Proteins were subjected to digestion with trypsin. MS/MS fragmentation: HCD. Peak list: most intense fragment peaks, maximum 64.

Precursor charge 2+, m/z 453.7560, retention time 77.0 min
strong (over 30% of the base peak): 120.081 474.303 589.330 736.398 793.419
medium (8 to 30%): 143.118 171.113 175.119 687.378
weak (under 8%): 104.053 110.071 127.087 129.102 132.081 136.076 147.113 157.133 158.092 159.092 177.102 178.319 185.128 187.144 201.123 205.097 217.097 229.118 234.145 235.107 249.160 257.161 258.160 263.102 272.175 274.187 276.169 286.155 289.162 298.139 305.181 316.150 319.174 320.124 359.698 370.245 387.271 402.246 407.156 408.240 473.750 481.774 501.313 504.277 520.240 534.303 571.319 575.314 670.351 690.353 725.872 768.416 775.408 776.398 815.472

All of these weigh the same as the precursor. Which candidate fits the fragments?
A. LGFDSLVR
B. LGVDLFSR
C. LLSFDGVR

Candidate A. Matched b and y fragment ions: 9 for A, 5 for B and 3 for C.

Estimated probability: 0.99
Explained peaks: y7 at 793.419; y4 at 474.303; y5 at 589.330; imm(F) at 120.081; y6 at 736.398; b2 at 171.113; y1 at 175.119; a2 at 143.118; int(FD) at 263.102; y3 at 387.271; int(GF-CO) at 177.102; y2-NH3 at 257.161; y2 at 274.187; int(FD-CO) at 235.107; int(SL) at 201.123; y7-H2O at 775.408; y5-H2O at 571.319; y7-NH3 at 776.398; int(DSL) at 316.150; int(GF) at 205.097; y1-NH3 at 158.092; y3-NH3 at 370.245; int(GFD) at 320.124; int(GFDS) at 407.156; int(DSL-H2O) at 298.139; b5 at 520.240; y6-H2O^2 at 359.698
Likely interfering peptide: VWIFKGEVIGGR (3+), giving b2 at 286.155; y3 at 289.162; y4 at 402.246; y5 at 501.313; y7 at 687.378; y8 at 815.472